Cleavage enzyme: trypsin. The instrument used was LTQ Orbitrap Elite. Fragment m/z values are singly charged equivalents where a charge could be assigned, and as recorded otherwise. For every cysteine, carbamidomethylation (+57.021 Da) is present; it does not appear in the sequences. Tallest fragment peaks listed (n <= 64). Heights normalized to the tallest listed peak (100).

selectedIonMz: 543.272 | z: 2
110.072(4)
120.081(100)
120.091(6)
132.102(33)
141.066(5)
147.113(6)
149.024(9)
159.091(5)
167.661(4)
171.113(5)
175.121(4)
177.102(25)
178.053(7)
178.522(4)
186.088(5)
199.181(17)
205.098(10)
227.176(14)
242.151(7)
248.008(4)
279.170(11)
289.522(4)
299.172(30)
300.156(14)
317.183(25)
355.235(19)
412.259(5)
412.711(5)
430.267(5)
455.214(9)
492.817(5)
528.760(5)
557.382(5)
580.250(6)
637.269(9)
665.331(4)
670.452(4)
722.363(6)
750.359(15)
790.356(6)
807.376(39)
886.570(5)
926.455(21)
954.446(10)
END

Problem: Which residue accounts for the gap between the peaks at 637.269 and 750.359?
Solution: The two peaks differ by 113.090; this matches leucine or isoleucine (L/I), residue mass 113.084.

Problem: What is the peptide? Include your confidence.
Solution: ANEHQGIGFL (0.99)

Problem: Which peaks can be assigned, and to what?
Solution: 120.081 = F immonium; 807.376 = b8; 132.102 = y1; 299.172 = internal QGI; 177.102 = internal GF-CO; 926.455 = a9; 750.359 = b7; 279.170 = y2; 954.446 = b9; 205.098 = internal GF; 637.269 = b6; 580.250 = b5; 722.363 = a7; 790.356 = b8-NH3; 171.113 = internal GI; 186.088 = b2; 110.072 = H immonium

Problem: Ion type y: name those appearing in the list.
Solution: y1 and y2.